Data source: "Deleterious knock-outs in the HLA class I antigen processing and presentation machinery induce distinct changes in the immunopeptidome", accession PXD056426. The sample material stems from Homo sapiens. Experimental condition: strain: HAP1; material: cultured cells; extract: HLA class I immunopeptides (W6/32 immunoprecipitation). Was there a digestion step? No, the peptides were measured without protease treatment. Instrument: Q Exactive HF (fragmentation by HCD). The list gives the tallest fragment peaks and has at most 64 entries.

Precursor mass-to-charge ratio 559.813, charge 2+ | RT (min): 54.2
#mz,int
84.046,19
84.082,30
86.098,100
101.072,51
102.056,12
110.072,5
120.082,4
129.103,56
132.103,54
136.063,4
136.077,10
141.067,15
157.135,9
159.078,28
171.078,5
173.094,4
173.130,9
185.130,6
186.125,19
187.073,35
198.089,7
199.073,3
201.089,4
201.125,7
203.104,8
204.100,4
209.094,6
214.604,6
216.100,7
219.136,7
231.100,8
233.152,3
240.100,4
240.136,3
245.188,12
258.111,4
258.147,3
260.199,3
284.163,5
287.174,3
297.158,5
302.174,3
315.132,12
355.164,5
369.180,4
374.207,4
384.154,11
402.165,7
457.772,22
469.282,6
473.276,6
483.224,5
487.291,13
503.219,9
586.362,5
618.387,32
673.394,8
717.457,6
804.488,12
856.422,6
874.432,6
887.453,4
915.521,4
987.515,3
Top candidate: GEQSVGKTSLI (low) or GEQSVGKTSII (low)
Neutral mass: 1117.611 Da
Assignments (top candidate):
Imm-E-H2O: 84.046
Imm-K-NH3: 84.082
Imm-L/I: 86.098
Imm-Q: 101.072
Imm-E: 102.056
y(1): 132.103
a(2): 159.078
SL-CO internal: 173.130
GK internal: 186.125
b(2): 187.073
QS-H2O internal: 198.089
SL internal: 201.125
QS internal: 216.100
EQ-H2O internal: 240.100
y(2): 245.188
EQ internal: 258.111
TSL-H2O internal: 284.163
GKT internal: 287.174
TSL internal: 302.174
b(3): 315.132
GKTS internal: 374.207
b(4)-H2O: 384.154
b(4): 402.165
y(9)-H2O(2+): 457.772
b(5)-H2O: 483.224
y(6): 618.387
y(7): 717.457
y(8): 804.488
b(9)-H2O: 856.422
b(9): 874.432
y(9)-NH3: 915.521
b(10): 987.515